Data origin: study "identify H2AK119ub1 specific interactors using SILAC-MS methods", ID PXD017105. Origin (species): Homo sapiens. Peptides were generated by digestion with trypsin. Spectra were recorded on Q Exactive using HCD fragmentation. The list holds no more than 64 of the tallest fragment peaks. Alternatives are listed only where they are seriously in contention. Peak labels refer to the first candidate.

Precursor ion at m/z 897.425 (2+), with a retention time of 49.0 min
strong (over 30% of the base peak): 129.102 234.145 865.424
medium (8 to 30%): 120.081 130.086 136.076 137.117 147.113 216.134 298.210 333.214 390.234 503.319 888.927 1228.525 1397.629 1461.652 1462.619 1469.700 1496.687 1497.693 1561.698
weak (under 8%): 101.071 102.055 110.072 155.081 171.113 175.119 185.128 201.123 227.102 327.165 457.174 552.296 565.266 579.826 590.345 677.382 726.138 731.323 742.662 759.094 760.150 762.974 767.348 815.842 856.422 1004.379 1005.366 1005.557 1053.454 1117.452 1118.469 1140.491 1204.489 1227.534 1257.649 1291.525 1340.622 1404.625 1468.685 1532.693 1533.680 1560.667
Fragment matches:
m/z 147.113: y1
m/z 234.145: y2
m/z 333.214: y3
m/z 390.234: y4
m/z 503.319: y5
m/z 590.345: y6
m/z 677.382: y7
m/z 457.174: b4
m/z 1004.379: b8
m/z 1117.452: b9
m/z 1204.489: b10
m/z 1291.525: b11
m/z 1404.625: b12
m/z 731.323: b13++
m/z 129.102: y1-H2O
m/z 130.086: y1-NH3
m/z 216.134: y2-H2O
m/z 1140.491: b10-CH4SO
m/z 1227.534: b11-CH4SO
m/z 1340.622: b12-CH4SO
m/z 1397.629: b13-CH4SO
m/z 865.424: parent-CH4SO++
m/z 102.055: imm E
Sequences that fit:
#1 C[Pyro-carbamidomethyl]AEIDREM[Oxidation]ISSLGVSK: 70%
#2 other: 30%